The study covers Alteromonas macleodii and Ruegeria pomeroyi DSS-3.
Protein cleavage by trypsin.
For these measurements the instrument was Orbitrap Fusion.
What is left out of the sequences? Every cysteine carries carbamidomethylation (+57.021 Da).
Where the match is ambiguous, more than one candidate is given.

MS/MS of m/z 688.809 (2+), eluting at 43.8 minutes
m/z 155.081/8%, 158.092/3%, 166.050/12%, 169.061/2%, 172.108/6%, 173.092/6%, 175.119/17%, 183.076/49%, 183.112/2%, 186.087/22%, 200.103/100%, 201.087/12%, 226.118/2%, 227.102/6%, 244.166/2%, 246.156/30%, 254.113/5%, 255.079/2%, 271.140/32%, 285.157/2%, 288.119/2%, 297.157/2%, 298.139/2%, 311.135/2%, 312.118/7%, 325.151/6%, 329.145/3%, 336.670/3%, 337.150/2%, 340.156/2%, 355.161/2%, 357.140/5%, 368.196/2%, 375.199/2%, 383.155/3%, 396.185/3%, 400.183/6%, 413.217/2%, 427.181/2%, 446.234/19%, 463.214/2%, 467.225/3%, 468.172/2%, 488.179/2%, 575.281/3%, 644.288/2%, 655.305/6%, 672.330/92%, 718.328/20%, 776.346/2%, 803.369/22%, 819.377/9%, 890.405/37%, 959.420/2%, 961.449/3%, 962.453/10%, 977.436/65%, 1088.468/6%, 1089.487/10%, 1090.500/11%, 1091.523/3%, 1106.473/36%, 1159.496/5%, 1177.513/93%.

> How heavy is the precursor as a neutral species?
From (m/z − 1.00728) × 2 we get 1375.603 Da.

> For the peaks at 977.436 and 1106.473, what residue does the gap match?
They sit 129.037 apart, and that matches glutamate (E) (residue mass 129.043).

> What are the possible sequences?
AQAESSMPEAEAR - 99%

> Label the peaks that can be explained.
y1-NH3 (158.092) | a2 (172.108) | AE-CO internal (173.092) | y1 (175.119) | b2-NH3 (183.076) | b2 (200.103) | AE internal (201.087) | PE internal (227.102) | y2 (246.156) | b3-NH3 (254.113) | b3 (271.140) | AES internal (288.119) | PEA internal (298.139) | QAE-H2O internal (311.135) | QAE internal (329.145) | y6++ (336.670) | y3 (375.199) | b4-NH3 (383.155) | b4 (400.183) | PEAE internal (427.181) | y4 (446.234) | y5 (575.281) | y12-H2O++ (644.288) | y6-NH3 (655.305) | y6 (672.330) | y7 (803.369) | y8 (890.405) | y9-H2O (959.420) | y9 (977.436) | y10-H2O (1088.468) | y10 (1106.473) | y11-H2O (1159.496) | y11 (1177.513)

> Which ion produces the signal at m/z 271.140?
The peak at m/z 271.140 is the ion b3, which here means the first 3 residues (AQA), charge 1+.